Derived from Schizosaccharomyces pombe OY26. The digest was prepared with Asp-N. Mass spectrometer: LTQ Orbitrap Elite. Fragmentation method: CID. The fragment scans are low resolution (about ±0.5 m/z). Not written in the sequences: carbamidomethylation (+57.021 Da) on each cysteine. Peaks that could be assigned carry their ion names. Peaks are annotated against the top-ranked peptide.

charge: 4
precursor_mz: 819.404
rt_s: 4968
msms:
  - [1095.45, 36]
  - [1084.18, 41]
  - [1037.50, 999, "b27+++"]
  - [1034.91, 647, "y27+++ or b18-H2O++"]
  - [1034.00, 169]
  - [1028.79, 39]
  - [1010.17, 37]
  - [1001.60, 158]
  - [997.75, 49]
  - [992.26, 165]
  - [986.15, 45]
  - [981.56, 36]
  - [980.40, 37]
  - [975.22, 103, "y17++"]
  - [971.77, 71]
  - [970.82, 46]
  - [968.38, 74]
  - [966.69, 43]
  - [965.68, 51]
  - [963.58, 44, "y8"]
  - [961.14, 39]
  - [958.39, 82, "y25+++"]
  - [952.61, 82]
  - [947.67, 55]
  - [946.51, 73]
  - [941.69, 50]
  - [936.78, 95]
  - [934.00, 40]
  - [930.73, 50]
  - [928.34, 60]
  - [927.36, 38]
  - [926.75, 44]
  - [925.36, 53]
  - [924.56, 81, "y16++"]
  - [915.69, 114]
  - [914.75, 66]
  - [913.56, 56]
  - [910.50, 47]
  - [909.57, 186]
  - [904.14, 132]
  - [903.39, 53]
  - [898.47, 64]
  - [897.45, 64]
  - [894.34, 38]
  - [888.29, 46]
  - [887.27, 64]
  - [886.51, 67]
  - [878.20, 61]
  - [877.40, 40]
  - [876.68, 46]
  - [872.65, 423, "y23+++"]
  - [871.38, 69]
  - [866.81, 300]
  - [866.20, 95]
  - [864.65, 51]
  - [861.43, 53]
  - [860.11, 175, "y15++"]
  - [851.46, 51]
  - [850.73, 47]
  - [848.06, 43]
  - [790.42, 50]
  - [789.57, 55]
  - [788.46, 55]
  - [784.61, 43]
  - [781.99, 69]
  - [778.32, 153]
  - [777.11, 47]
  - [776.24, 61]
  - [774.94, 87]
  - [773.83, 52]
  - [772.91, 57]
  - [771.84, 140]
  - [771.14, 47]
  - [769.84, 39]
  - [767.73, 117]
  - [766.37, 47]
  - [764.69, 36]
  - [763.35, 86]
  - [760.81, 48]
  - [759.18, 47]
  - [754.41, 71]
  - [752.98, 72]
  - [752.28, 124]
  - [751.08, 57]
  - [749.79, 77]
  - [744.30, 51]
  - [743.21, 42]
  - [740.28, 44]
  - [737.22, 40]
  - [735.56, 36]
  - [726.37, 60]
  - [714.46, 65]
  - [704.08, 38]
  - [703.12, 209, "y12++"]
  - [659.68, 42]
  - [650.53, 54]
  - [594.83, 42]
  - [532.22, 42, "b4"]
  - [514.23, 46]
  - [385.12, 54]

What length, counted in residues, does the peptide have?
The peptide has 28 residues.

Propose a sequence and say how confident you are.
(ac)-MQTEQPPKESQTENTVSEPQEKALRTVF (99%)

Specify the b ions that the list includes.
b4 and b27.

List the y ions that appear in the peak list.
y8, y12, y15, y16, y17, y23 and y25.